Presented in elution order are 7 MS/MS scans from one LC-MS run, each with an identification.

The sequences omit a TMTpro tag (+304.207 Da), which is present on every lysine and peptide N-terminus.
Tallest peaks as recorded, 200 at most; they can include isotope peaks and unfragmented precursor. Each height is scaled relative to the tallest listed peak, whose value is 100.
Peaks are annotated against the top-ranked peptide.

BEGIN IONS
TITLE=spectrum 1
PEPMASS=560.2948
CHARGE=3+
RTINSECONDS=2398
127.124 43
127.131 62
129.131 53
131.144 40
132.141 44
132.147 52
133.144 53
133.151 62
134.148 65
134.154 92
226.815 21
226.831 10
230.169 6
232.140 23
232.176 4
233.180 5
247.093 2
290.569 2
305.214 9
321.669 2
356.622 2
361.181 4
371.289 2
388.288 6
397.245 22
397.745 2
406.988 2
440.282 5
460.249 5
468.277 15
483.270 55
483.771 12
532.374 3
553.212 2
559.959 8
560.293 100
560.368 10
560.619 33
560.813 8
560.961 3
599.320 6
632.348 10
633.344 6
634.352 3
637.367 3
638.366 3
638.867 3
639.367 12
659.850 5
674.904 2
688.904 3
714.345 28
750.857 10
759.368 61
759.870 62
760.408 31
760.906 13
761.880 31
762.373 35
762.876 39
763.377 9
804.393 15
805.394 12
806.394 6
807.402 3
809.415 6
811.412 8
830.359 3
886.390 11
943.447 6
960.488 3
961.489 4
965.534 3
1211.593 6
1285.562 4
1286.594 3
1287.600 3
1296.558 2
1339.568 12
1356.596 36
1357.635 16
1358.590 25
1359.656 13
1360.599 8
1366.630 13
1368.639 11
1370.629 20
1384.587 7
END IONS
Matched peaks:
* 560.293 = prec^3
* 134.154 = reporter
* 134.148 = reporter
* 127.131 = reporter
* 133.151 = reporter
* 483.270 = y6^2
* 133.144 = reporter
* 129.131 = reporter
* 132.147 = reporter
* 132.141 = reporter
* 127.124 = reporter
* 131.144 = reporter
* 714.345 = b3
* 232.140 = y2
* 397.245 = y4^2
* 468.277 = b1
* 483.771 = y6^2 iso1
* 886.390 = b5
* 305.214 = cleaved tag
* 1211.593 = y8
* 599.320 = b2
* 659.850 = b6^2
* 440.282 = a1
* 361.181 = y3
* 965.534 = y6
* 397.745 = y4^2 iso1
Top hit: YMDGDKEGR
Confidence in the match: very high, 99%
PTMs: only the fixed ones; Intensity explained: 55%; Observed mass: 1677.863 Da

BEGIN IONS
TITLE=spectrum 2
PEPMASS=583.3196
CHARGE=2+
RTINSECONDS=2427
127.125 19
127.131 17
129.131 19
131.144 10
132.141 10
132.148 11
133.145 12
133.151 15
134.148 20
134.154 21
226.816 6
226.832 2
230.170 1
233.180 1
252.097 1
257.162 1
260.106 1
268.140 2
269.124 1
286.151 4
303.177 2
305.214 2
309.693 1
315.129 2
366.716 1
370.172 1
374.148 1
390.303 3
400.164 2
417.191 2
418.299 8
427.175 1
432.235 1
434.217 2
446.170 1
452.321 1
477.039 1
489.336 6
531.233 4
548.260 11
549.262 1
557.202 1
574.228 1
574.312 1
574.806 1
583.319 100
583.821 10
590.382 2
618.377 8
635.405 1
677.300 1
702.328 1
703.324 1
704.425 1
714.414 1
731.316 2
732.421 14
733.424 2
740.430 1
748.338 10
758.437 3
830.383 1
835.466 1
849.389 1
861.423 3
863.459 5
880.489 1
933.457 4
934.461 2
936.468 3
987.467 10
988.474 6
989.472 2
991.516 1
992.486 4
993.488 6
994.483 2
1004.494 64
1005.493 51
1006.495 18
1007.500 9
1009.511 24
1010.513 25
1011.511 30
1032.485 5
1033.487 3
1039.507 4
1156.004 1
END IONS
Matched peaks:
* 583.319 = prec^2
* 134.154 = reporter
* 134.148 = reporter
* 129.131 = reporter
* 127.125 = reporter
* 127.131 = reporter
* 133.151 = reporter
* 732.421 = b4
* 133.145 = reporter
* 548.260 = y4
* 132.148 = reporter
* 131.144 = reporter
* 583.821 = prec^2 iso1
* 132.141 = reporter
* 748.338 = y6
* 618.377 = b3
* 418.299 = b1
* 489.336 = b2
* 863.459 = b5
* 531.233 = y4-NH3
* 286.151 = y2-NH3
* 390.303 = a1
* 417.191 = y3-NH3
* 305.214 = cleaved tag
* 315.129 = internal AEN
* 303.177 = y2
* 434.217 = y3
* 733.424 = b4 iso1
* 590.382 = a3
* 731.316 = y6-NH3
* 704.425 = a4
* 991.516 = b6
* 677.300 = y5
* 446.170 = internal AENM
* 574.806 = prec-NH3^2
* 574.312 = prec-H2O^2
* 835.466 = a5
* 549.262 = y4 iso1
* 714.414 = b4-H2O
* 374.148 = internal NMQ
Top hit: IAENMQR
Confidence in the match: very high, 99%
PTMs: only the fixed ones; Intensity explained: 54%; Observed mass: 1164.625 Da

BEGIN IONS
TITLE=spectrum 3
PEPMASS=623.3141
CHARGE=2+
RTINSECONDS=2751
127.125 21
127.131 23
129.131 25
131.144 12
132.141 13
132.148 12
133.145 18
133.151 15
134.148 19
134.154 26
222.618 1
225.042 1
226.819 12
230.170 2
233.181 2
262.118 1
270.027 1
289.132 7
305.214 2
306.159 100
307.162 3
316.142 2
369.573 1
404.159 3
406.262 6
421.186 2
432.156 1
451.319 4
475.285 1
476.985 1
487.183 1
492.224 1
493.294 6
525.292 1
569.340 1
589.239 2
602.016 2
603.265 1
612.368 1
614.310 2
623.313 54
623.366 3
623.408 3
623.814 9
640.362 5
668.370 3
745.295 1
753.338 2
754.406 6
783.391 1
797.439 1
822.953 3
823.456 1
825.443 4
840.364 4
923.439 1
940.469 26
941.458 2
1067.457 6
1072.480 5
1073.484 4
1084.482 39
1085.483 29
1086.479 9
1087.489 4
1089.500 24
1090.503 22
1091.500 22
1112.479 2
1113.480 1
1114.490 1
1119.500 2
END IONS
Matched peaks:
* 306.159 = y2
* 623.313 = prec^2
* 940.469 = b6
* 134.154 = reporter
* 129.131 = reporter
* 127.131 = reporter
* 127.125 = reporter
* 134.148 = reporter
* 133.145 = reporter
* 133.151 = reporter
* 132.141 = reporter
* 132.148 = reporter
* 131.144 = reporter
* 623.814 = prec^2 iso1
* 289.132 = y2-NH3
* 754.406 = b4
* 406.262 = b1
* 493.294 = b2
* 640.362 = b3
* 840.364 = y7
* 825.443 = b5
* 307.162 = y2 iso1
* 404.159 = y3-NH3
* 305.214 = cleaved tag
* 614.310 = prec-H2O^2
* 589.239 = y5-NH3
* 753.338 = y6
* 421.186 = y3
* 612.368 = a3
* 475.285 = b2-H2O
* 923.439 = b6-NH3
* 492.224 = y4
* 262.118 = internal FN
* 432.156 = internal NADM
Top hit: TSFNADMR
Confidence in the match: very high, 99%
PTMs: only the fixed ones; Intensity explained: 66%; Observed mass: 1244.614 Da

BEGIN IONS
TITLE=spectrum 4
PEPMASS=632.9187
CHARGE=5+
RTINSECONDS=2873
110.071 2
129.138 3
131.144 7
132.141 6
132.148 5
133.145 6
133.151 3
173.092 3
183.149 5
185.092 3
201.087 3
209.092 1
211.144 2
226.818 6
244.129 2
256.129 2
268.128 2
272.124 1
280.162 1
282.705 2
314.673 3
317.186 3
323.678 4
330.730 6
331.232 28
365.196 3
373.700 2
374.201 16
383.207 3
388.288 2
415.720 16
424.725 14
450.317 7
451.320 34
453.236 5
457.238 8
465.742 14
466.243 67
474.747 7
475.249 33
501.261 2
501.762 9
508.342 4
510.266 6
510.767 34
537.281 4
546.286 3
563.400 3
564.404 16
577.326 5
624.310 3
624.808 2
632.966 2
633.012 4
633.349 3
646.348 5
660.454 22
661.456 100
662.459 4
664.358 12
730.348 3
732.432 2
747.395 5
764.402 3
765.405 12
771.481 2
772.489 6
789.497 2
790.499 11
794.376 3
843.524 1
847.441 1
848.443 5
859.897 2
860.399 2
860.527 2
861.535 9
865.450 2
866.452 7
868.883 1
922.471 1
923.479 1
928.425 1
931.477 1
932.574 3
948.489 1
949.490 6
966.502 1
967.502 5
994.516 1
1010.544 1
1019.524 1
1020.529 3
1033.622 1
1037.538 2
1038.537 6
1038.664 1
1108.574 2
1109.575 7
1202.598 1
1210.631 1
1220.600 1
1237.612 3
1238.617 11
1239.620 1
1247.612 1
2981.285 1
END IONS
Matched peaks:
* 451.320 = y1
* 131.144 = reporter
* 132.141 = reporter
* 133.145 = reporter
* 132.148 = reporter
* 508.342 = y2
* 624.310 = b9^2
* 129.138 = reporter
* 764.402 = b4
* 133.151 = reporter
* 317.186 = b3^2
* 794.376 = b12^2
* 730.348 = b11^2
* 110.071 = imm(H)
* 624.808 = b9^2 iso1
* 373.700 = b4-H2O^2
* 859.897 = b13^2
* 732.432 = y4
* 860.399 = b13^2 iso1
* 948.489 = y14-H2O^2
* 1247.612 = b9
* 928.425 = b14^2
Top hit: RGDMPANSNPDQMHFAQQVSHGK
Confidence in the match: high, 90%
PTMs: only the fixed ones; Intensity explained: 13%; Observed mass: 3159.557 Da
Apparently also in the isolation window: ANSSTTTAAEPLK, charge 3, m/z 633.69; its peaks: y2 564.404, b3 577.326, y3 661.456, b4 664.358, b5 765.405, y4 790.499, y5 861.535, b6 866.452, y6 932.574, b7 967.502, y7 1033.622, b8 1038.537, b9 1109.575, b10 1238.617

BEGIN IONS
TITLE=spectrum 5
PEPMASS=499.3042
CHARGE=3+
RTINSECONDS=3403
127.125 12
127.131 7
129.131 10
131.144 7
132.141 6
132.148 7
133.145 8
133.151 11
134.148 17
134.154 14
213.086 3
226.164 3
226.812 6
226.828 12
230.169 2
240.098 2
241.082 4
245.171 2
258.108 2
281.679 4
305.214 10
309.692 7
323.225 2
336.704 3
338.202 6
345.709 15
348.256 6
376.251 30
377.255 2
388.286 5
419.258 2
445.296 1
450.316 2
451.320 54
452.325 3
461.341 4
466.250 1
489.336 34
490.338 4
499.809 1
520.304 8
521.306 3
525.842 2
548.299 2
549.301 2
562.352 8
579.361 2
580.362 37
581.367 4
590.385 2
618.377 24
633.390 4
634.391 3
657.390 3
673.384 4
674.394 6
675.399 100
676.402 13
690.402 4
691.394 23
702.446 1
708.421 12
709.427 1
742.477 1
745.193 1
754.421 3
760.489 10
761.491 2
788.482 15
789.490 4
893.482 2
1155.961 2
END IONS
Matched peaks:
* 675.399 = b4
* 451.320 = y1
* 580.362 = y2
* 489.336 = b2
* 376.251 = b1
* 618.377 = b3
* 691.394 = y3-NH3
* 134.148 = reporter
* 788.482 = b5
* 345.709 = y3-H2O^2
* 134.154 = reporter
* 676.402 = b4 iso1
* 127.125 = reporter
* 708.421 = y3
* 133.151 = reporter
* 129.131 = reporter
* 305.214 = cleaved tag
* 760.489 = a5
* 562.352 = y2-H2O
* 133.145 = reporter
* 127.131 = reporter
* 131.144 = reporter
* 132.148 = reporter
* 132.141 = reporter
* 348.256 = a1
* 461.341 = a2
* 490.338 = b2 iso1
* 281.679 = y2-H2O^2
* 789.490 = b5 iso1
* 581.367 = y2 iso1
* 657.390 = b4-H2O
* 226.164 = y1^2
* 452.325 = y1 iso1
* 761.491 = a5 iso1
* 258.108 = internal QE
* 377.255 = b1 iso1
* 240.098 = internal QE-H2O
* 590.385 = a3
* 709.427 = y3 iso1
Top hit: AIEGLQEK
Confidence in the match: very high, 99%
PTMs: only the fixed ones; Intensity explained: 83%; Observed mass: 1494.891 Da

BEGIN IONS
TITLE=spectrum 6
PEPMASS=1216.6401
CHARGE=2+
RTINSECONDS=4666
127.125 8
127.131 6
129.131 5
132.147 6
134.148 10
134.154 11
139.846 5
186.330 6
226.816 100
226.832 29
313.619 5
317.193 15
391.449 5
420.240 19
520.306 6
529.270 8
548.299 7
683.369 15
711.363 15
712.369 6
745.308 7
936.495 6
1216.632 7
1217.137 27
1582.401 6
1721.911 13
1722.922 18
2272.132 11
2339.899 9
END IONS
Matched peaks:
* 420.240 = b1
* 1722.922 = y17 iso1
* 683.369 = a3
* 317.193 = y3
* 711.363 = b3
* 1721.911 = y17
* 134.154 = reporter
* 134.148 = reporter
* 127.125 = reporter
* 529.270 = y5
* 548.299 = b2
* 1216.632 = prec^2
* 520.306 = a2
* 132.147 = reporter
* 127.131 = reporter
* 712.369 = b3 iso1
* 129.131 = reporter
Top hit: DQYPQVDLIAGNLATPDAAR
Confidence in the match: high, 90%
PTMs: only the fixed ones; Intensity explained: 45%; Observed mass: 2431.266 Da

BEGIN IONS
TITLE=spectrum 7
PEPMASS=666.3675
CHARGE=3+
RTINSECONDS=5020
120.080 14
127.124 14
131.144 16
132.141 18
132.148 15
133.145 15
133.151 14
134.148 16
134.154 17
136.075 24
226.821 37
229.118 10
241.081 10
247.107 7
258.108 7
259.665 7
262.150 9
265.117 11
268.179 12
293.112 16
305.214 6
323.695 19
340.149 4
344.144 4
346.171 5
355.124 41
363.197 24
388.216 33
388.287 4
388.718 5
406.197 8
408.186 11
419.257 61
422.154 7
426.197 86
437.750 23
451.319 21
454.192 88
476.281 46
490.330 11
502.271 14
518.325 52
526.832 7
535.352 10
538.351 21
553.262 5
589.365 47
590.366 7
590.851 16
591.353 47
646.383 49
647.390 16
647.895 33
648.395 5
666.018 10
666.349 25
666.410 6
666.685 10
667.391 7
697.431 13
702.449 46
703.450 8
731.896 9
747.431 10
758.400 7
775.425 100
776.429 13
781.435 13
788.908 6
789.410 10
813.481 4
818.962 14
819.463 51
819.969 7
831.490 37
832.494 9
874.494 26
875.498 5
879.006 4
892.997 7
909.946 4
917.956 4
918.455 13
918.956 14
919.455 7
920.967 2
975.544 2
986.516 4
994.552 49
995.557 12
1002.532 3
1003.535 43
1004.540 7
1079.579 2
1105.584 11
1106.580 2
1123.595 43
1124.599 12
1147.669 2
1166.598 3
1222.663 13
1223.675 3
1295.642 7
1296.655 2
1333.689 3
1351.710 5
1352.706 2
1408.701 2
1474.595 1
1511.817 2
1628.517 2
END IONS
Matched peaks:
* 775.425 = b4
* 419.257 = b1
* 518.325 = b2
* 646.383 = b3
* 994.552 = y8
* 589.365 = y5
* 476.281 = y4
* 702.449 = y6
* 1003.535 = b6
* 1123.595 = y9
* 831.490 = y7
* 874.494 = b5
* 363.197 = y3
* 136.075 = imm(Y)
* 132.141 = reporter
* 134.154 = reporter
* 134.148 = reporter
* 647.390 = b3 iso1
* 293.112 = internal EY
* 131.144 = reporter
* 132.148 = reporter
* 133.145 = reporter
* 133.151 = reporter
* 127.124 = reporter
* 1222.663 = y10
* 776.429 = b4 iso1
* 1124.599 = y9 iso1
* 995.557 = y8 iso1
* 490.330 = a2
* 265.117 = internal EY-CO
* 1105.584 = y9-H2O
* 229.118 = internal EV
* 747.431 = a4
* 262.150 = y2
* 832.494 = y7 iso1
* 406.197 = internal YEL
* 703.450 = y6 iso1
* 1004.540 = b6 iso1
* 1295.642 = b8
* 422.154 = internal EYE
* 590.366 = y5 iso1
* 758.400 = b4-NH3
* 258.108 = internal QE
* 305.214 = cleaved tag
* 1351.710 = y11
* 875.498 = b5 iso1
* 648.395 = b3 iso2
* 346.171 = y3-NH3
* 986.516 = b6-NH3
* 813.481 = y7-H2O
* 1333.689 = y11-H2O
* 1223.675 = y10 iso1
* 1166.598 = b7
* 975.544 = a6
* 1352.706 = y11 iso1
* 1296.655 = b8 iso1
* 1106.580 = y9-H2O iso1
Top hit: NVQEVEYELLLTSR
Confidence in the match: very high, 99%
PTMs: only the fixed ones; Intensity explained: 56%; Observed mass: 1996.081 Da

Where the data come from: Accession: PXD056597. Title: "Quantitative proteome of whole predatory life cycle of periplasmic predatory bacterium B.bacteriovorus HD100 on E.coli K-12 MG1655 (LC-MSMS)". The sample analysed here came from Bdellovibrio bacteriovorus HD100. Experimental condition: strain: HD100 and K-12 MG1655; material: cell pellet; genotype: wild type; medium: Ca/HEPES buffer. The digesting enzyme was trypsin. The instrument used was Orbitrap Fusion Lumos.